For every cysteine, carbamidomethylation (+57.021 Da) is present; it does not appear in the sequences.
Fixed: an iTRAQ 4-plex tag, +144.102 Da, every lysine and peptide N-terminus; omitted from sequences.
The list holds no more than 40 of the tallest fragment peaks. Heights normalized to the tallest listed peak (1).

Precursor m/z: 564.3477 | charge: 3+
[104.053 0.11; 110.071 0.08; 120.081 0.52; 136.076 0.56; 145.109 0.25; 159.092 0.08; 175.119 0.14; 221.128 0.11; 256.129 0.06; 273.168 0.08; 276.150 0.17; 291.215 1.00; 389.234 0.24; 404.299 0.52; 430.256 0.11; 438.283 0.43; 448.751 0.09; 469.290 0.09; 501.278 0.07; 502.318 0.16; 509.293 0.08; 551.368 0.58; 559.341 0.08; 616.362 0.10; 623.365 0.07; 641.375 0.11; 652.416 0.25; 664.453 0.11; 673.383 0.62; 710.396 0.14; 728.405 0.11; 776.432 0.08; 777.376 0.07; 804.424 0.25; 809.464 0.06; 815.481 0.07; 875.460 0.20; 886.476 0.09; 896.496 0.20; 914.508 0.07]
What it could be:
1. QPVTASVSLLIFK	high
PTMs: only the fixed ones | Formula: C74[13C]6H135N17[15N]2O20 | Precursor error: -3.5 ppm | Matched intensity: 50% | Backbone bonds with an ion: 9 of 12 | Precursor neutral mass: 1690.021 Da | Order not shown by the fragments: P2-V3, T4-A5, V7-S8
What each peak is: 291.22: y1; 551.37: y3; 120.08: imm F; 438.28: y2; 145.11: whole tag; 652.42: y11-H2O(2+); 896.50: b8-H2O; 710.40: b6-H2O; 641.38: b5; 728.41: b6; 664.45: y4; 469.29: b3; 273.17: b1; 914.51: b8; 623.37: b5-H2O; 809.46: b7-H2O

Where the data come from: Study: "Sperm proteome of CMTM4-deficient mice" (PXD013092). Sample origin: Mus musculus. Recorded for this sample: material: sperm; itraq mix: Cmtm4 knockout and wild type. The proteins underwent trypsin digestion. The mass spectrometer used for acquisition was Q Exactive.